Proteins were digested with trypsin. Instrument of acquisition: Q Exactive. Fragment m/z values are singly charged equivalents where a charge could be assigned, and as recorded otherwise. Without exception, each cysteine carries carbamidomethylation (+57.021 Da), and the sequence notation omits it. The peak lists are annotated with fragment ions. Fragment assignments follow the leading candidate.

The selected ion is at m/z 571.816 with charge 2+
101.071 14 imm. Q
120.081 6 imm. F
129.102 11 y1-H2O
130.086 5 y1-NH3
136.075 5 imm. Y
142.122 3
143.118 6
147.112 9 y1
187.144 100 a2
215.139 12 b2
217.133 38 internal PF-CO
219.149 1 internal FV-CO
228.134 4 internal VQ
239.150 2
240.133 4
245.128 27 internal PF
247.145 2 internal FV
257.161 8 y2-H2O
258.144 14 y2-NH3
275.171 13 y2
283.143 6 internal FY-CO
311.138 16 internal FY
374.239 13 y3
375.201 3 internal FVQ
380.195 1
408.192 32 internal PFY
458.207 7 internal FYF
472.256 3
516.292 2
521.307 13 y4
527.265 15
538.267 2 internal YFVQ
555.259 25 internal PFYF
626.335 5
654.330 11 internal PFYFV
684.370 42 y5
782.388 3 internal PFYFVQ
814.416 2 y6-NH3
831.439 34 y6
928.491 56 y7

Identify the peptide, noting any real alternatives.
TLPFYFVQK
Estimated probability: 99%

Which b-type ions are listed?
b2.

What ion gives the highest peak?
The signal at m/z 187.144 corresponds to a2, namely the first 2 residues (TL), charge 1+, minus CO.